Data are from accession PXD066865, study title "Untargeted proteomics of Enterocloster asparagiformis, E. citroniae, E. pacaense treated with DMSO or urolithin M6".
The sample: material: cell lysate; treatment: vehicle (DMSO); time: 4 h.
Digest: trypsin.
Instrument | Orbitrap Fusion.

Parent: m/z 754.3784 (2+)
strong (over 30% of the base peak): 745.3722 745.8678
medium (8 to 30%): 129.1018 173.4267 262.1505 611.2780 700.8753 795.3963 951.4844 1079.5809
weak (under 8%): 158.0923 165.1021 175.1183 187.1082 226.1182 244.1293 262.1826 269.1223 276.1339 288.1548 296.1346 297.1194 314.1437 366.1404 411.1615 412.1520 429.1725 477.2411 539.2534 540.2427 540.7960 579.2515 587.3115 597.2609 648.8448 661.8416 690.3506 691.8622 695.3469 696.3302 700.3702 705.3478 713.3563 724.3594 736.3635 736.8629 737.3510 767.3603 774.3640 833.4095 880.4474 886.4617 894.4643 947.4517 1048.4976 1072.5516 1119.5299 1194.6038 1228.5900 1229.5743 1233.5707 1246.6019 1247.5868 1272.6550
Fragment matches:
y(1): 175.1183
y(2): 262.1505
y(4): 540.2427
y(5): 611.2780
y(6): 724.3594
y(7): 795.3963
y(8): 894.4643
y(9): 951.4844
y(10): 1079.5809
y(11): 1194.6038
y(13)++: 661.8416
y(14)++: 690.3506
b(4): 314.1437
b(5): 429.1725
b(8): 713.3563
b(13): 1246.6019
b(4)-H2O: 296.1346
b(4)-NH3: 297.1194
b(5)-H2O: 411.1615
b(6)-H2O: 539.2534
b(7)-NH3: 597.2609
b(8)-H2O: 695.3469
b(8)-NH3: 696.3302
b(9)-NH3: 767.3603
b(10)-NH3: 880.4474
b(13)-H2O: 1228.5900
b(13)-NH3: 1229.5743
a(2): 158.0923
p-H2O++: 745.3722
p-NH3++: 745.8678
int(DK): 244.1293
Rank 1: QGGADKGVAIAYDSR
Probability: 99%
Not ruled out: none
Modified residues: none
Molecular formula: C63H102N20O23
Theoretical neutral mass: 1506.7427 Da
Precursor error: -0.3 ppm
Explained intensity: 76%
Bond coverage: 12 of 14
Measured neutral mass: 1506.742 Da
Residues whose order the peaks leave open: G3-A4, Y12-D13
Likely co-fragmented peptide: FQNATNQLDNTSR [z=2] - b(2) 276.1339, y(4) 477.2411, y(6) 705.3478, y(7) 833.4095, y(8) 947.4517, y(9) 1048.4976, y(10) 1119.5299, y(11) 1233.5707